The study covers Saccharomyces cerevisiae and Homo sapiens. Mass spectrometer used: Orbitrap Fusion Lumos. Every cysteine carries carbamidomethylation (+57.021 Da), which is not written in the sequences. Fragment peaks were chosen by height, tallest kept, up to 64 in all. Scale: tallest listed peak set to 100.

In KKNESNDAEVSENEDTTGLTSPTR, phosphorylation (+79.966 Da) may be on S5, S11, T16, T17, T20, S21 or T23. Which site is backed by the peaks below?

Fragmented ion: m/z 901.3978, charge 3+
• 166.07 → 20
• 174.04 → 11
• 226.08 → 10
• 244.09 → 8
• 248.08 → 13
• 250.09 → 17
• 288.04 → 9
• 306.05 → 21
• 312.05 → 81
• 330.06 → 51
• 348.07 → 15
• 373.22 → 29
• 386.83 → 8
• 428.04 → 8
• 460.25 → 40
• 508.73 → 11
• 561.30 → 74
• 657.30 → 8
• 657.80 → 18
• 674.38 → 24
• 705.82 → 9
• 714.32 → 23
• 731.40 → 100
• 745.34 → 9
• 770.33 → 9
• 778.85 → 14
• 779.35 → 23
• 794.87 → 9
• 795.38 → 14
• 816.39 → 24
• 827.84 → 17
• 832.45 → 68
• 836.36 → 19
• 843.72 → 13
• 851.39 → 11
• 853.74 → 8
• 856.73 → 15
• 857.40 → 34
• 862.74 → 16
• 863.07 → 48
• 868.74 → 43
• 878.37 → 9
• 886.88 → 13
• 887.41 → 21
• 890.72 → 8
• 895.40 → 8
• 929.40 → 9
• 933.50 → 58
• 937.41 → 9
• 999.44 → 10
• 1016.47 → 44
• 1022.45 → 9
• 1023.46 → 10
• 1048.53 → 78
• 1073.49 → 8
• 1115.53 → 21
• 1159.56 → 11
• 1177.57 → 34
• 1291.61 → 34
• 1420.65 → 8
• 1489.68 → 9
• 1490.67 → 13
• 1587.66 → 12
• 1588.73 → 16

Site assignment: S11 (KKNESNDAEVS(ph)ENEDTTGLTSPTR). Ion(s) y(9)+ at 933.50, y(10)+ at 1048.53 and y(11)+ at 1177.57: match for S11, no match for T16. b(7)+ at 816.39, b(9)+ at 1016.47 and b(10)+ at 1115.53 can be matched with the modification on S11, but not with it on S5. Fits S11, not T17: y(8)+ at 832.45, y(9)+ at 933.50 and y(10)+ at 1048.53.

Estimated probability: 0.99
Fragment matches: 226.08 [int NE-H2O] | 244.09 [int NE] | 373.22 [y(3)+] | 460.25 [y(4)+] | 508.73 [b(9)++] | 561.30 [y(5)+] | 657.30 [b(12)-H3PO4++] | 674.38 [y(6)+] | 714.32 [b(13)-H3PO4++] | 731.40 [y(7)+] | 745.34 [y(14)-H3PO4++] | 778.85 [b(14)-H3PO4++] | 779.35 [b(14)-H3PO4++ isotope] | 794.87 [y(15)-H3PO4++] | 795.38 [y(15)-H3PO4++ isotope] | 816.39 [b(7)+] | 832.45 [y(8)+] | 836.36 [b(15)-H3PO4++] | 868.74 [p-H3PO4+++] | 886.88 [b(16)-H3PO4++] | 895.40 [p-H2O+++] | 933.50 [y(9)+] | 937.41 [b(17)-H3PO4++] | 999.44 [b(9)-NH3+] | 1016.47 [b(9)+] | 1048.53 [y(10)+] | 1115.53 [b(10)+] | 1159.56 [y(11)-H2O+] | 1177.57 [y(11)+] | 1291.61 [y(12)+] | 1420.65 [y(13)+] | 1489.68 [y(14)-H3PO4+] | 1490.67 [y(14)-H3PO4+ isotope] | 1587.66 [y(14)+]